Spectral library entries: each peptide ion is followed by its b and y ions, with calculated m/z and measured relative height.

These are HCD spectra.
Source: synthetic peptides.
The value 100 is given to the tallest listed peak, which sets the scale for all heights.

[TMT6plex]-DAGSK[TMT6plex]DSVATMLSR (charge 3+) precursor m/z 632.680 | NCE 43
175.12 (100%) [y(1)]
345.20 (62%) [b(1)]
516.79 (62%) [b(6)^2]
560.31 (44%) [b(7)^2]
645.36 (43%) [b(9)^2]
864.46 (40%) [y(8)]
609.84 (31%) [b(8)^2]
695.88 (30%) [b(10)^2]
776.42 (30%) [y(13)^2]
777.43 (17%) [y(7)]
262.15 (14%) [y(2)]
678.36 (13%) [y(6)]
473.26 (10%) [b(3)]
459.28 (9%) [b(5)^2]
607.32 (9%) [y(5)]
375.24 (7%) [y(3)]
979.49 (7%) [y(9)]
761.40 (6%) [b(11)^2]
861.46 (6%) [b(13)^2]
506.28 (5%) [y(4)]

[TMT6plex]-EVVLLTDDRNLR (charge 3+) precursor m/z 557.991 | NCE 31
337.19 (100%) [y(5)^2]
557.35 (54%) [b(3)]
999.59 (38%) [b(7)]
670.43 (30%) [b(4)]
394.70 (22%) [y(6)^2]
783.52 (16%) [b(5)]
279.68 (15%) [y(4)^2]
175.12 (9%) [y(1)]
288.20 (9%) [y(2)]
458.28 (9%) [b(2)]
749.43 (8%) [b(11)^2]
884.57 (7%) [b(6)]
692.89 (6%) [b(10)^2]
657.38 (5%) [y(11)^2]
359.21 (4%) [b(1)]
673.37 (3%) [y(5)]
788.40 (3%) [y(6)]
1114.62 (3%) [b(8)]
402.25 (2%) [y(3)]
445.23 (2%) [y(7)^2]
635.86 (2%) [b(9)^2]
1115.62 (2%) [y(9)]
607.85 (1%) [y(10)^2]
889.45 (1%) [y(7)]

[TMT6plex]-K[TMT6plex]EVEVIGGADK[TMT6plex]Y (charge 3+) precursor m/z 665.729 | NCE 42
472.79 (100%) [b(4)^2]
358.74 (38%) [b(2)^2]
539.34 (37%) [y(2)]
839.45 (37%) [y(6)]
944.58 (35%) [b(4)]
522.33 (23%) [b(5)^2]
408.27 (19%) [b(3)^2]
952.53 (13%) [y(7)]
716.47 (12%) [b(2)]
782.42 (9%) [y(5)]
1043.65 (9%) [b(5)]
654.37 (8%) [y(3)]
815.54 (8%) [b(3)]
587.43 (7%) [b(1)]
578.87 (5%) [b(6)^2]
607.38 (5%) [b(7)^2]
725.40 (5%) [y(4)]
1051.60 (5%) [y(8)]
294.22 (4%) [b(1)^2]
635.89 (4%) [b(8)^2]
728.92 (3%) [b(10)^2]
1156.73 (3%) [b(6)]
1180.64 (3%) [y(9)]
1456.84 (3%) [b(10)]
1213.76 (2%) [b(7)]
1270.78 (2%) [b(8)]

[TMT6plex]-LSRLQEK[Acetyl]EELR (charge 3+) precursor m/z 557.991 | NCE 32
692.89 (100%) [b(9)^2]
288.20 (87%) [y(2)]
175.12 (44%) [y(1)]
628.36 (44%) [b(8)^2]
749.43 (24%) [b(10)^2]
546.29 (21%) [y(4)]
716.39 (21%) [y(5)]
417.25 (16%) [y(3)]
563.84 (15%) [b(7)^2]
293.70 (12%) [b(3)^2]
478.79 (12%) [b(6)^2]
845.44 (10%) [y(6)]
665.36 (7%) [y(10)^2]
1086.58 (6%) [y(8)]
343.25 (5%) [b(1)]
358.70 (5%) [y(5)^2]

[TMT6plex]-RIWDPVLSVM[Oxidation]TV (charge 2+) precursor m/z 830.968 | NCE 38
800.46 (100%) [b(4)]
598.85 (54%) [b(8)^2]
555.34 (30%) [b(7)^2]
498.80 (27%) [b(6)^2]
648.39 (16%) [b(9)^2]
219.13 (13%) [y(2)]
996.58 (12%) [b(6)]
1196.70 (12%) [b(8)]
721.91 (10%) [b(10)^2]
1109.67 (10%) [b(7)]
366.17 (9%) [y(3)]
386.27 (9%) [b(1)]
685.43 (5%) [b(3)]
1295.77 (5%) [b(9)]
118.09 (2%) [y(1)]
465.24 (2%) [y(4)]
897.51 (2%) [b(5)]
861.48 (1%) [y(8)]
1442.80 (1%) [b(10)]

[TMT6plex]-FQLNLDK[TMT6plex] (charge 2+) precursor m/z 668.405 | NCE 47
376.28 (100%) [y(1)]
377.24 (95%) [b(1)]
505.30 (94%) [b(2)]
732.42 (32%) [b(4)]
491.30 (25%) [y(2)]
618.38 (25%) [b(3)]
604.39 (16%) [y(3)]
718.43 (16%) [y(4)]
831.51 (9%) [y(5)]
960.54 (7%) [b(6)]
845.51 (4%) [b(5)]
959.57 (2%) [y(6)]

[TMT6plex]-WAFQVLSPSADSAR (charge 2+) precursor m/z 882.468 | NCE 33
333.19 (100%) [y(3)]
416.25 (61%) [b(1)]
487.29 (52%) [b(2)]
762.41 (44%) [b(4)]
861.48 (44%) [b(5)]
903.45 (33%) [y(9)]
634.36 (30%) [b(3)]
175.12 (28%) [y(1)]
790.37 (27%) [y(8)]
703.34 (26%) [y(7)]
974.57 (26%) [b(6)]
1061.60 (23%) [b(7)]
1348.69 (20%) [y(13)]
1002.52 (18%) [y(10)]
1277.65 (17%) [y(12)]
1130.58 (14%) [y(11)]
1431.75 (6%) [b(11)]
246.16 (5%) [y(2)]
448.22 (5%) [y(4)]
519.25 (2%) [y(5)]
1245.68 (1%) [b(9)]
1589.82 (1%) [b(13)]

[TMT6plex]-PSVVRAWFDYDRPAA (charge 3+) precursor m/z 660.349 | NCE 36
644.36 (100%) [b(9)^2]
692.34 (83%) [y(6)]
414.26 (60%) [b(2)]
783.40 (56%) [b(11)^2]
513.32 (38%) [b(3)]
258.14 (33%) [y(3)]
384.75 (33%) [b(5)^2]
954.43 (29%) [y(8)]
807.36 (23%) [y(7)]
612.39 (14%) [b(4)]
1140.51 (12%) [y(9)]
1211.55 (12%) [y(10)]
725.89 (10%) [b(10)^2]

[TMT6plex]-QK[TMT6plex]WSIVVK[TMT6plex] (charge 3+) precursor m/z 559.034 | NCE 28
551.34 (100%) [b(5)^2]
600.88 (78%) [b(6)^2]
494.80 (70%) [b(4)^2]
574.41 (65%) [y(3)]
451.29 (48%) [b(3)^2]
475.34 (43%) [y(2)]
376.28 (41%) [y(1)]
358.25 (39%) [b(2)^2]
659.44 (32%) [y(7)^2]
650.41 (29%) [b(7)^2]
774.53 (20%) [y(5)]
687.50 (18%) [y(4)]
480.81 (10%) [y(6)^2]
344.25 (9%) [y(4)^2]

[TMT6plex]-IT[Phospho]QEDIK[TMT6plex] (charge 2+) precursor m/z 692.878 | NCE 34
489.36 (100%) [y(2)]
376.28 (88%) [y(1)]
343.25 (55%) [b(1)]
861.49 (35%) [y(5)]
604.39 (25%) [y(3)]
733.43 (19%) [y(4)]
896.40 (10%) [b(5)]
524.27 (9%) [b(2)]
781.37 (4%) [b(4)]
1009.48 (3%) [b(6)]

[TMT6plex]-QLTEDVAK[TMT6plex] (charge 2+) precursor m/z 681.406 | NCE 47
358.23 (100%) [b(1)]
816.43 (41%) [b(5)]
376.28 (34%) [y(1)]
447.31 (29%) [y(2)]
471.31 (26%) [b(2)]
546.38 (22%) [y(3)]
572.36 (14%) [b(3)]
701.40 (8%) [b(4)]
661.41 (6%) [y(4)]
790.45 (4%) [y(5)]
891.50 (4%) [y(6)]
915.50 (3%) [b(6)]
1004.58 (3%) [y(7)]
986.54 (2%) [b(7)]

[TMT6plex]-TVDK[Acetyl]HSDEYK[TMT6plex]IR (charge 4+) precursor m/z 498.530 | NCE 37
570.32 (100%) [y(7)^2]
545.31 (73%) [b(3)]
469.29 (31%) [y(5)^2]
482.93 (31%) [y(9)^3]
638.85 (26%) [y(8)^2]
426.23 (24%) [y(8)^3]
526.80 (19%) [y(6)^2]
175.12 (17%) [y(1)]
715.42 (16%) [b(4)]
404.77 (11%) [y(4)^2]
331.22 (9%) [b(1)]
430.29 (8%) [b(2)]
426.74 (6%) [b(5)^2]
527.77 (5%) [b(7)^2]
568.64 (5%) [b(10)^3]
592.29 (3%) [b(8)^2]
606.33 (3%) [b(11)^3]
288.20 (2%) [y(2)]
723.90 (2%) [y(9)^2]
781.41 (2%) [y(10)^2]
323.23 (1%) [y(3)^2]
521.28 (1%) [y(10)^3]
554.30 (1%) [y(11)^3]